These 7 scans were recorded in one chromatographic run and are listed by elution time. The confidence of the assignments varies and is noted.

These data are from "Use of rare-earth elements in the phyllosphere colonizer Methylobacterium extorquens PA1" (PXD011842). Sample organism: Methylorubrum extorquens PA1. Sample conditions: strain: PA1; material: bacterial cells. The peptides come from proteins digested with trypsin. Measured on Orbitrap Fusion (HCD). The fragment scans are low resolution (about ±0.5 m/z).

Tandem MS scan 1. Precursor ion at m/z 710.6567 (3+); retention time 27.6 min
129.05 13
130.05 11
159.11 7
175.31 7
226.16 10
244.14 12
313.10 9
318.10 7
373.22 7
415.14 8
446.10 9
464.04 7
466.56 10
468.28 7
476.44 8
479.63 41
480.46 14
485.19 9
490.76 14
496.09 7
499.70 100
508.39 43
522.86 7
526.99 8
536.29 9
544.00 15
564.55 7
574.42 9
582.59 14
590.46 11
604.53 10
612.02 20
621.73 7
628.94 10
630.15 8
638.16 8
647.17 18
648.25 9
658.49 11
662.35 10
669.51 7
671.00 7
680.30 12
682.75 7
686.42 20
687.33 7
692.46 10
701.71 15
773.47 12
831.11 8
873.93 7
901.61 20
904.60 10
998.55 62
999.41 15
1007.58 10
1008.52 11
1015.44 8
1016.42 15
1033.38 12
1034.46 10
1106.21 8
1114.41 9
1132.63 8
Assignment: not identified

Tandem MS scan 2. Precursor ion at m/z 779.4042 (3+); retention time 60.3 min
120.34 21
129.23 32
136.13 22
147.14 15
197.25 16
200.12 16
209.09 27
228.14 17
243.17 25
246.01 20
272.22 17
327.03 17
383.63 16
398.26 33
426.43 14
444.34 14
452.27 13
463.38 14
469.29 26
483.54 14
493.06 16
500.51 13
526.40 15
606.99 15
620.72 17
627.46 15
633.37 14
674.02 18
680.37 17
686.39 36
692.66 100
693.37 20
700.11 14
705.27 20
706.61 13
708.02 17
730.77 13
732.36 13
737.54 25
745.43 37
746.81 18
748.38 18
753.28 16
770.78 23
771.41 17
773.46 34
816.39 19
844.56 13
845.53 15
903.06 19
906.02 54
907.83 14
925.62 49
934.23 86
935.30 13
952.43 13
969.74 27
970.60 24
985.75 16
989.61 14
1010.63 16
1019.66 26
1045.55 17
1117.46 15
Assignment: FLHAGPGYGGSC[Carbamidomethyl]FPKDTLALVK via the M+1 peak
Probability correct: 0.85
Ions assigned: {"147.14": "y1", "246.01": "y2", "444.34": "y8++", "746.81": "y14++", "934.23": "y18++", "969.74": "y19++", "692.66": "y20+++", "398.26": "b3", "469.29": "b4", "680.37": "b7", "1045.55": "b20++", "129.23": "y1-H2O", "228.14": "y2-H2O", "627.46": "y6-NH3", "243.17": "b2-H2O", "526.40": "b5 or y5-NH3", "773.46": "parent-H2O+++", "136.13": "immonium Y"}

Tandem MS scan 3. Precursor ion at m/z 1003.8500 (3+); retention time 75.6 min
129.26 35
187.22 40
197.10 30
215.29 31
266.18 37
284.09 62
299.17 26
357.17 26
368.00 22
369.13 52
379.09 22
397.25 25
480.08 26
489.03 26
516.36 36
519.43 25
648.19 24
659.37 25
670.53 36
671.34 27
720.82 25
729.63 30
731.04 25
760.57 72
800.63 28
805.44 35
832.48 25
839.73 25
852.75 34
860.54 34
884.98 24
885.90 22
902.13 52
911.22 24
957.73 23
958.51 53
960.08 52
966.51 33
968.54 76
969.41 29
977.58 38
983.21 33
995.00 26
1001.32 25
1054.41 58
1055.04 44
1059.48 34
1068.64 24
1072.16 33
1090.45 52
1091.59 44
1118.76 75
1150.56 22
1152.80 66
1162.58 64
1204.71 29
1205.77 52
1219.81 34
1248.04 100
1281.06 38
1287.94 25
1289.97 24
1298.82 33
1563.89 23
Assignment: LTSITGNSGATAN[Deamidated]GQGNFLLDTDIKGTLTK
Probability correct: 0.70
Other possibilities: LTSITGNSGATANGQGN[Deamidated]FLLDTDIKGTLTK 0.10
Ions assigned for the first candidate: {"519.43": "y5", "760.57": "y7", "489.03": "y9++", "1204.71": "y11", "911.22": "y17++", "968.54": "y18++", "1054.41": "y20++", "1090.45": "y21++", "1118.76": "y22++", "1162.58": "y23++", "1248.04": "y25++", "832.48": "y25+++", "966.51": "y29+++", "215.29": "b2", "516.36": "b5", "960.08": "b20++", "995.00": "y19-H2O++", "197.10": "b2-H2O", "397.25": "b4-H2O", "187.22": "a2", "659.37": "y12++ or a7"}

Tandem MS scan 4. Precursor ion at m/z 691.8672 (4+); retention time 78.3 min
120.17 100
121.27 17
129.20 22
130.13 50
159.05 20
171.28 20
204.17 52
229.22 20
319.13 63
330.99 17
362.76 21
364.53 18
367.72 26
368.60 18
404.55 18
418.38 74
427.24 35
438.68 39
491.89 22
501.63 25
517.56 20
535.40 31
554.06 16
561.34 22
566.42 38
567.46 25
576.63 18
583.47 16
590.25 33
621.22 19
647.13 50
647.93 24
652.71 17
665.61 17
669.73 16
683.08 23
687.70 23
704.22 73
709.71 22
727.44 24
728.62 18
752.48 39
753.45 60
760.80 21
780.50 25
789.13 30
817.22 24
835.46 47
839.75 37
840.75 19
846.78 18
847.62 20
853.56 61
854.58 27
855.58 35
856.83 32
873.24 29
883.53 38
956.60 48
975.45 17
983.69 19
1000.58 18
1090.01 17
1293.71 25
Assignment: QLRPAWTFSTGLLN[Deamidated]GHEGAPLVVDGK
Probability correct: 0.85
Ions assigned: {"204.17": "y2", "319.13": "y3", "418.38": "y4", "364.53": "y7++", "855.58": "y9", "561.34": "y11++", "1293.71": "y13", "647.13": "y13++", "704.22": "y14++", "760.80": "y15++", "789.13": "y16++", "839.75": "y17++", "956.60": "y19++", "566.42": "b5", "752.48": "b6", "853.56": "b7", "427.24": "b7++", "1000.58": "b8", "129.20": "y1-H2O", "130.13": "y1-NH3", "727.44": "y7 or b13-H2O++", "687.70": "parent-H2O++++", "120.17": "immonium F", "159.05": "immonium W", "854.58": "b7 isotope"}

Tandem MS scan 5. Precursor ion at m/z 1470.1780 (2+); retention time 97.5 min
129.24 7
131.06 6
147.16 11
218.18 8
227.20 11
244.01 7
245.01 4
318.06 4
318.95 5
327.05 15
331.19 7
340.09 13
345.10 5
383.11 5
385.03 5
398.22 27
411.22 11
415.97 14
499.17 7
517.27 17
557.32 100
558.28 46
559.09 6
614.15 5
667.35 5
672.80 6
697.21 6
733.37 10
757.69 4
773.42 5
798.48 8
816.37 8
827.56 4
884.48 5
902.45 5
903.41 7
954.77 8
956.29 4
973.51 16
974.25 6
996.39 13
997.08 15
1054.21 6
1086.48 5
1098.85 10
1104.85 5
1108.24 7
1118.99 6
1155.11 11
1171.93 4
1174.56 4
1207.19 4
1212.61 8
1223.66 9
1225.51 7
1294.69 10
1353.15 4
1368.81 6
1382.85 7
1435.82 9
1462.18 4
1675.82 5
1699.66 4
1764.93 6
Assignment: [Formyl]-SAGTATDTTDLDSFFSAHLAETDPEIAK
Probability correct: 0.90
Ions assigned: {"147.16": "y1", "218.18": "y2", "331.19": "y3", "557.32": "y5", "773.42": "y7", "902.45": "y8", "973.51": "y9", "1086.48": "y10", "1223.66": "y11", "1294.69": "y12", "1675.82": "y15", "996.39": "y18++", "244.01": "b3", "345.10": "b4", "517.27": "b6", "733.37": "b8", "129.24": "y1-H2O", "884.48": "y8-H2O", "327.05": "b4-H2O", "398.22": "b5-H2O", "499.17": "b6-H2O", "614.15": "b7-H2O", "816.37": "b9-H2O", "558.28": "y5 isotope"}

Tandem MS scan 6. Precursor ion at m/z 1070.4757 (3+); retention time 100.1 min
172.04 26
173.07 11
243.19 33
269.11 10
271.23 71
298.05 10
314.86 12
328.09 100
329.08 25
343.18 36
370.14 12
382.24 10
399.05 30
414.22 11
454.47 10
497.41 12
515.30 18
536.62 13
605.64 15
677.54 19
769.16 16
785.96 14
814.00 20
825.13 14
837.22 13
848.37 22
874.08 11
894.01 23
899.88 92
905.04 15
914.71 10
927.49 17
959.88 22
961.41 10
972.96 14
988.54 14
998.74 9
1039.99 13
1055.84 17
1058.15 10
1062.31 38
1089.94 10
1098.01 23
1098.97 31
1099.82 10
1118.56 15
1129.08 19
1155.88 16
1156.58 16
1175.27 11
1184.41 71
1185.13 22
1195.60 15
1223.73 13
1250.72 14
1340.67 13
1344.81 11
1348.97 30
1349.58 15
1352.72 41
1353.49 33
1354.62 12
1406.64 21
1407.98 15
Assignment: [Carbamyl]-GAVGADPTMGDGC[Carbamidomethyl]GILTQIPHGFFSEEC[Carbamidomethyl]SR
Probability correct: 0.40
Ions assigned: {"1118.56": "y9", "1352.72": "y11", "1098.01": "y19++", "1155.88": "y20++", "1184.41": "y21++", "1348.97": "y24++", "899.88": "y24+++", "172.04": "b2", "271.23": "b3", "328.09": "b4", "399.05": "b5", "243.19": "a3", "961.41": "y16++ or y26+++"}

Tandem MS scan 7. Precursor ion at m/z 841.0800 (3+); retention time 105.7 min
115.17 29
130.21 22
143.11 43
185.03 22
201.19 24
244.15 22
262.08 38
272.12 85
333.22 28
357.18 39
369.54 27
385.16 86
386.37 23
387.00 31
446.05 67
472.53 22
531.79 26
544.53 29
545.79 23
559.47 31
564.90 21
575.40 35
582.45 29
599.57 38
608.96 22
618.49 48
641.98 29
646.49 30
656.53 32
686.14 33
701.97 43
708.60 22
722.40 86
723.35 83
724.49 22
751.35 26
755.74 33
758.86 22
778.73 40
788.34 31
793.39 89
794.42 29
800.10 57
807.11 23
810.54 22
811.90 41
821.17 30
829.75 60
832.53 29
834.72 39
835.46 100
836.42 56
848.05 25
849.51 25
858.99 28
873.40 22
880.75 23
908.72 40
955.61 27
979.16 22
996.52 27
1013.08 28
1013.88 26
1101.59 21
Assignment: [Carbamyl]-VELIDGAYHDVDSSALAFEIASR
Probability correct: 0.40
Ions assigned: {"262.08": "y2", "333.22": "y3", "575.40": "y5", "722.40": "y6", "793.39": "y7", "143.11": "b1", "272.12": "b2", "385.16": "b3", "686.14": "b12++", "115.17": "a1", "357.18": "a3", "244.15": "a2 or y2-H2O", "835.46": "parent-H2O+++", "794.42": "y7 isotope"}